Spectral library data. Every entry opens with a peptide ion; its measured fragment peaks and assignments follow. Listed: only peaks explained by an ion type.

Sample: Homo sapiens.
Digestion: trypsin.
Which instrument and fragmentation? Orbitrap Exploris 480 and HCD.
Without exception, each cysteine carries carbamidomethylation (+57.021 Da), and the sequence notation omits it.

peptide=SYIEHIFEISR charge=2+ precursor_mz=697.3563
110.071 : 3504 (imm. H)
175.119 : 3602 (y1)
223.105 : 4481 (a2)
251.104 : 5289 (b2)
451.250 : 5020 (y7 2+)
572.307 : 7328 (y9 2+)
651.340 : 10000 (y5)
764.423 : 6360 (y6)
901.490 : 6207 (y7)
1030.522 : 9457 (y8)
ID confidence: very strong

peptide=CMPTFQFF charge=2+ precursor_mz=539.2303
120.080 : 10000 (imm. F)
133.043 : 153 (a1)
166.086 : 2744 (y1)
171.112 : 167 (internal PT-CO)
181.097 : 252 (internal PT-H2O)
199.108 : 327 (internal PT)
264.083 : 653 (a2)
276.133 : 514 (internal FQ)
292.079 : 738 (b2)
313.154 : 1985 (y2)
328.167 : 461 (internal PTF-H2O)
346.176 : 275 (internal PTF)
389.133 : 126 (b3)
423.201 : 252 (y3-H2O)
472.165 : 463 (b4-H2O)
474.234 : 1842 (internal PTFQ)
490.176 : 867 (b4)
619.236 : 685 (b5-H2O)
621.299 : 223 (internal PTFQF)
637.243 : 511 (b5)
737.306 : 128 (a6)
747.285 : 225 (b6-H2O)
765.303 : 794 (b6)
ID confidence: very strong